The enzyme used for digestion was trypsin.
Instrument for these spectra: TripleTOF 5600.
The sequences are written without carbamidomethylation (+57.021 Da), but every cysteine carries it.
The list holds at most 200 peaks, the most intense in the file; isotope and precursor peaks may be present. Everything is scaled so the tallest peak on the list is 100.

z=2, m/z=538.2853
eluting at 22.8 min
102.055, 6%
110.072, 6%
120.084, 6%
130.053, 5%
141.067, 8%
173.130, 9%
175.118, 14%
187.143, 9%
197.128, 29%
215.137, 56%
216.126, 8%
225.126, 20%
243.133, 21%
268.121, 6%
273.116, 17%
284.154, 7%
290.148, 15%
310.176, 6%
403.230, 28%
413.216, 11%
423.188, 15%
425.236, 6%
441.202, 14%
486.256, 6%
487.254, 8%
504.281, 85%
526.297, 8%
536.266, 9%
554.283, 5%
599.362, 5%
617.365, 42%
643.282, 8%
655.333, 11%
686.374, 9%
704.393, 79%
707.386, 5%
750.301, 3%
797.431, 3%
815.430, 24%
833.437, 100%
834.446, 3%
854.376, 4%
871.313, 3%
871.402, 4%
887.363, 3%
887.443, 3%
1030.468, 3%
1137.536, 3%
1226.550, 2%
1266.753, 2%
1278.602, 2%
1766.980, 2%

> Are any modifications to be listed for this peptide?
No reportable modification.

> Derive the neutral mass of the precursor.
Neutral mass: 1074.556 Da; formula: (m/z − 1.00728) × 2.

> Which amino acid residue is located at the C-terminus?
R, that is, arginine.

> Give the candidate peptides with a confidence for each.
1) ELESLTLDR [very high]

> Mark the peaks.
y7 833.437, y4 504.281, y6 704.393, a2 215.137, y5 617.365, y3 403.230, y7-H2O 815.430, b2 243.133, b2-H2O 225.126, y2-NH3 273.116, y2 290.148, b4-H2O 441.202, y1 175.118, b6-H2O 655.333, y6-H2O 686.374, y4-NH3 487.254, a1 102.055, b5-H2O 554.283, y5-H2O 599.362, y7+i 834.446

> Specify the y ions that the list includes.
y1, y2, y3, y4, y5, y6 and y7.

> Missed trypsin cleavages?
Zero.

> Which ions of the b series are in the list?
b2.

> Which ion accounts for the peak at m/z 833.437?
At m/z 833.437: y7, corresponding to the last 7 residues (ESLTLDR), charge 1+.